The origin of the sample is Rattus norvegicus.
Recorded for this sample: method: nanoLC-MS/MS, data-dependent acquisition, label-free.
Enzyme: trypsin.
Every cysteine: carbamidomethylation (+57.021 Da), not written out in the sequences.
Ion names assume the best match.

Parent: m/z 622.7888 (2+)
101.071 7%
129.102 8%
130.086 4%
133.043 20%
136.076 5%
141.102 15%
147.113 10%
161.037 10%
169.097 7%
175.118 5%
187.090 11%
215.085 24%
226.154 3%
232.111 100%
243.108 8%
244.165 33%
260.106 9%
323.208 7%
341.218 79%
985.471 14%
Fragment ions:
y1 147.113
y2 244.165
y3 341.218
y9 985.471
b2 260.106
y1-H2O 129.102
y1-NH3 130.086
y2-H2O 226.154
y3-H2O 323.208
a1 133.043
a2 232.111
GGQ internal 243.108
immonium Q 101.071
Proposed peptide: CVGGQWSEPPK
Chance of being right: 0.90
Modified residues: only the fixed ones; Error: -2.0 ppm; Backbone bonds with an ion: 4 of 10; Order not fixed by the main ion series: C1-V2, G3-E8